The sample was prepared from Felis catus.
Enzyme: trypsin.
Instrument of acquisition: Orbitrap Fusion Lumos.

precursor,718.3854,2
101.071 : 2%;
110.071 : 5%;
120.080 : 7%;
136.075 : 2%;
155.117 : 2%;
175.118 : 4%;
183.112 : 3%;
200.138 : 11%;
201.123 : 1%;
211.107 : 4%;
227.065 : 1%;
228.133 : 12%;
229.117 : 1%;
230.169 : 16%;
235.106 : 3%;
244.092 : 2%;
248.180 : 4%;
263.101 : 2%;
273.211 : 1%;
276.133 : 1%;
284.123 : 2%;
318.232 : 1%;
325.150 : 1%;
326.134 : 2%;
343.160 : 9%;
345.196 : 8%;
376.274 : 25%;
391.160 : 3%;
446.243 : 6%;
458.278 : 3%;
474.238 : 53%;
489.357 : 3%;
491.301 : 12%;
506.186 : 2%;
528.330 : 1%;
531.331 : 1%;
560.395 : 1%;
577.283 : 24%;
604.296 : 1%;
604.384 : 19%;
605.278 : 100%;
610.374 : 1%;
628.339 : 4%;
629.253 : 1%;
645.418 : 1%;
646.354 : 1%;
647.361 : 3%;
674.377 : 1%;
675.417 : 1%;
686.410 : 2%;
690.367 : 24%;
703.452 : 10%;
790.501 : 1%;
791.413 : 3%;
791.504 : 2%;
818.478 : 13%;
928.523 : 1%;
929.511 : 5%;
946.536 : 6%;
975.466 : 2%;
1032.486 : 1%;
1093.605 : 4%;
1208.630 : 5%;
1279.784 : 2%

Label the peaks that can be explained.
101.071 immonium Q
120.080 immonium F
200.138 a2
211.107 b2-17
228.133 b2
230.169 intact tag
325.150 b3-18
326.134 b3-17
343.160 b3
376.274 y1
391.160 internal DFQ
491.301 y2
506.186 internal DFQD
604.384 y3
703.452 y4
818.478 y5
928.523 y6-18
929.511 y6-17
946.536 y6
1093.605 y7
1208.630 y8

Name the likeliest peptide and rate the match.
NLDFQDVLDK[TMT6plex]
Assignment confidence: high
Other possibilities: -